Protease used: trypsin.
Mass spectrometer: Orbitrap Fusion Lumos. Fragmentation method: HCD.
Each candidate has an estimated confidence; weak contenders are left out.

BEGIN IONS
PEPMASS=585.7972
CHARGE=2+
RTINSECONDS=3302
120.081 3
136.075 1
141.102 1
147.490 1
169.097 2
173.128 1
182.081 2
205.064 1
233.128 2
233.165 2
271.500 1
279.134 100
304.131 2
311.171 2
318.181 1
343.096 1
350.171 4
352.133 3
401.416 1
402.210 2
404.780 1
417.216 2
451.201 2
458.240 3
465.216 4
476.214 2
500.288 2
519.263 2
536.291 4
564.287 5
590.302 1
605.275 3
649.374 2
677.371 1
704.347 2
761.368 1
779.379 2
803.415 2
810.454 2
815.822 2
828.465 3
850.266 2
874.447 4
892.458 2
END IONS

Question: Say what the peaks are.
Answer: 182.08 y1, 279.13 y2, 350.17 y3, 318.18 b3, 465.22 b4, 564.29 b5, 677.37 b6, 892.46 b9, 476.21 y5-H2O, 500.29 b5-CH4SO, 803.42 b8-H2O, 828.47 b9-CH4SO, 874.45 b9-H2O, 233.17 a2, 536.29 a5, 649.37 a6, 141.10 int AP-CO, 169.10 int AP, 205.06 int GM(ox), 304.13 int GM(ox)V, 352.13 int FGM(ox), 417.22 int GM(ox)VL, 451.20 int FGM(ox)V, 120.08 Imm-F, 136.08 Imm-Y

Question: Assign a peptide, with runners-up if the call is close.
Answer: LFGM(ox)VLGSAPY - almost certain